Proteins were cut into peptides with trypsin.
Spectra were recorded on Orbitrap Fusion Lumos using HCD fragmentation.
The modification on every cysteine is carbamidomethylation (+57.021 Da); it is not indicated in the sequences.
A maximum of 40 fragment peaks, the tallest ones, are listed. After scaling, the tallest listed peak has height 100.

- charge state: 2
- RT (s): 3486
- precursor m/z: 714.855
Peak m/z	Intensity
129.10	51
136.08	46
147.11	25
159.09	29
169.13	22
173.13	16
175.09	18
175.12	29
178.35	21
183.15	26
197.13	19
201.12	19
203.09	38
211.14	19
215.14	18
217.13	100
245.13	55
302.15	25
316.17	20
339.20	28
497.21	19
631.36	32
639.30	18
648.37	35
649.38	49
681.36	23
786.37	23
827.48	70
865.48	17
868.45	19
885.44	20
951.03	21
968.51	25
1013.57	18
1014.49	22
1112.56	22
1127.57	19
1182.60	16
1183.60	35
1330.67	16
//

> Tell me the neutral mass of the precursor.
1427.695 Da, where the mass equals 2 times (m/z − 1.00728).

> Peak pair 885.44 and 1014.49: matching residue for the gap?
The observed gap, 129.05, agrees with the residue mass of glutamate (E), 129.04.

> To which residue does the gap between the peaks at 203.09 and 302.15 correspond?
The gap equals 99.06 and corresponds to valine (V), which has a residue mass of 99.07.

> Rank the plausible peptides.
AMVLEVFFACNK 99%

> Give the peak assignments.
129.10 -> y1-H2O; 147.11 -> y1; 175.09 -> a2; 203.09 -> b2; 302.15 -> b3; 639.30 -> y5; 786.37 -> y6; 885.44 -> y7; 1014.49 -> y8; 1127.57 -> y9

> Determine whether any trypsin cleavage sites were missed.
Zero.

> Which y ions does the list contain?
y1, y5, y6, y7, y8 and y9.